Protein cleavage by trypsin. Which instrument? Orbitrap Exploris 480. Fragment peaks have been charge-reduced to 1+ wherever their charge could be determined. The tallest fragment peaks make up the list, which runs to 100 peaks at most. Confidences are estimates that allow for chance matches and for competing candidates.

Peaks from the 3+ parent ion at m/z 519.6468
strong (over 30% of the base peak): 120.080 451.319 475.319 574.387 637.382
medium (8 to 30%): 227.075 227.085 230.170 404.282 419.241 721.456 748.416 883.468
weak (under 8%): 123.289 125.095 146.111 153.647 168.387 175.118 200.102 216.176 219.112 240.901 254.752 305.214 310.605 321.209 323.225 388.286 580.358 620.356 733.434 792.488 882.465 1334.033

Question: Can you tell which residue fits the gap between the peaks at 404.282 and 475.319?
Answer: Here the gap is 71.037, a match for alanine (A) with its residue mass of 71.037.

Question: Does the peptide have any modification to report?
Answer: Yes, report a TMTpro tag on the N-terminus and a TMTpro tag on K9.

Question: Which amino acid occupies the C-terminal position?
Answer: That is lysine (K).

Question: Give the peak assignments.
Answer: y(1) +K(tmtpro) (451.319); y(2) +E (580.358); y(3) +G (637.382); b(1) +(tmtpro)-V (404.282); b(2) +A (475.319); b(3) +V (574.387); b(4) +F (721.456); b(5) +A (792.488); y(3)-NH3 (620.356); y(4)-NH3 (748.416); internal-AQ (200.102); internal-FA (219.112); imm(F) (120.080); intact tag (305.214)

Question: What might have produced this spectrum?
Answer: (tmtpro)-VAVFAQGEK(tmtpro) (very high)

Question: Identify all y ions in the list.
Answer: y1, y2 and y3.

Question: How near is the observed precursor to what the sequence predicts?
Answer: The theoretical value, m/z 519.6479, yields a relative error of -2.2 ppm.

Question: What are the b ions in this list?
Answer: b1, b2, b3, b4 and b5.

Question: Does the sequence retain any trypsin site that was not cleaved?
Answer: No site was missed.